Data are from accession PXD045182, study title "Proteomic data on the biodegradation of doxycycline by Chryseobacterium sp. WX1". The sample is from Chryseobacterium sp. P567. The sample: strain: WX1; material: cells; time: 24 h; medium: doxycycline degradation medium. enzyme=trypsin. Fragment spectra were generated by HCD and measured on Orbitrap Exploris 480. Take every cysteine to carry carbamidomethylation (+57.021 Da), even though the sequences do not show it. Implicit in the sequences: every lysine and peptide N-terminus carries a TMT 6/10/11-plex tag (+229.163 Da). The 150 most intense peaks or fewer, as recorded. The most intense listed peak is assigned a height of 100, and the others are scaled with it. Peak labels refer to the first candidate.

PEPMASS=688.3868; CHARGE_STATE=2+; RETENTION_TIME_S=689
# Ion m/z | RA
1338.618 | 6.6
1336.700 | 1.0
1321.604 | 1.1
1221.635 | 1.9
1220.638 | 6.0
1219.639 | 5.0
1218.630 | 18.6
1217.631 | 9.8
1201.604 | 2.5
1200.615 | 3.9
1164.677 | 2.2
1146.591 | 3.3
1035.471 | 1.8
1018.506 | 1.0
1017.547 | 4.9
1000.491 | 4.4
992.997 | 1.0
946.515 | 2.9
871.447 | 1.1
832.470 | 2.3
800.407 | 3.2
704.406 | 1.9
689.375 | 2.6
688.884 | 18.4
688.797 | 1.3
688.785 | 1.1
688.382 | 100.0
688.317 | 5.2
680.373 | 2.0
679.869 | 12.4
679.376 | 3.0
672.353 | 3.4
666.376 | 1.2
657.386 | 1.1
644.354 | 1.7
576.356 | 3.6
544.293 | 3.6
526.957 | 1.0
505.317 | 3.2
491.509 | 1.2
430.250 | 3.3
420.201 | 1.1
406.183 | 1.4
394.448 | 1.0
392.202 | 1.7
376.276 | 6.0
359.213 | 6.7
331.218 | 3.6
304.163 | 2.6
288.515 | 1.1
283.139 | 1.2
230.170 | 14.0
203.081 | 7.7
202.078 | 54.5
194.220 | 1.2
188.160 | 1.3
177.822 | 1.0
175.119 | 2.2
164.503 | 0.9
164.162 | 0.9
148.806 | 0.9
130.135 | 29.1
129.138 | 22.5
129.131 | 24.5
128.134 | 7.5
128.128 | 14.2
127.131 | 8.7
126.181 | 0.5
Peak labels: [(688.38, "precursor++"), (130.14, "tag reporter"), (129.13, "tag reporter"), (129.14, "tag reporter"), (688.88, "precursor++ 13C"), (128.13, "tag reporter"), (230.17, "cleaved tag"), (679.87, "precursor-NH3++"), (127.13, "tag reporter"), (128.13, "tag reporter"), (359.21, "b1"), (376.28, "y1"), (1017.55, "y7"), (1000.49, "b7"), (331.22, "a1"), (576.36, "y3"), (544.29, "b3"), (672.35, "b4"), (430.25, "b2"), (505.32, "y2"), (800.41, "b5"), (679.38, "precursor-H2O++"), (946.52, "y6"), (832.47, "y5"), (680.37, "precursor-NH3++ 13C"), (644.35, "a4"), (871.45, "b6")]
Candidate: EANQQAEK (prob. 0.90)
Modifications: only the fixed ones
Monoisotopic mass: 1374.7509 Da
Precursor error: +5.9 ppm
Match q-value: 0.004
Specificity: one end was not made by the enzyme